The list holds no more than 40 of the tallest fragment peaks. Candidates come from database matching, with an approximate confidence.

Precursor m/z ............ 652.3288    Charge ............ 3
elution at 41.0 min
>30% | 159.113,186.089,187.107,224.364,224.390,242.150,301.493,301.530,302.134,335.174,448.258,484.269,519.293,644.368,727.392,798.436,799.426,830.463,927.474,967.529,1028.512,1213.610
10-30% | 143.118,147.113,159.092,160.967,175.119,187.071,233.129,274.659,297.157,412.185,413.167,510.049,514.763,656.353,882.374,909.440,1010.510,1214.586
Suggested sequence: AGIQSVDAGQTEAAHALGMK
Probability: 99%
Modified residues: none | Elemental formula: C81H135N25O29S | Monoisotopic mass: 1953.9578 Da | Bonds covered: 11 of 19 | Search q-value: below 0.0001 | Observed mass: 1953.965 Da
Labelled peaks: 147.11 = y1 | 159.11 = internal-SV-CO | 186.09 = internal-GQ | 187.07 = internal-DA | 187.11 = internal-SV | 242.15 = b3 | 302.13 = internal-SVD | 335.17 = y3 | 448.26 = y4 | 514.76 = y10++ | 519.29 = y5 | 656.35 = y6 | 727.39 = y7 | 798.44 = y8 | 909.44 = b10-H2O | 927.47 = y9 | 1010.51 = y10-H2O | 1028.51 = b11 | 1213.61 = y12

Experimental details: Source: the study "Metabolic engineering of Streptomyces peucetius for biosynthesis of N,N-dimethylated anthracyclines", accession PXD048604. Derived from Streptomyces peucetius subsp. caesius. Enzyme: trypsin. Acquired on Q Exactive HF with HCD.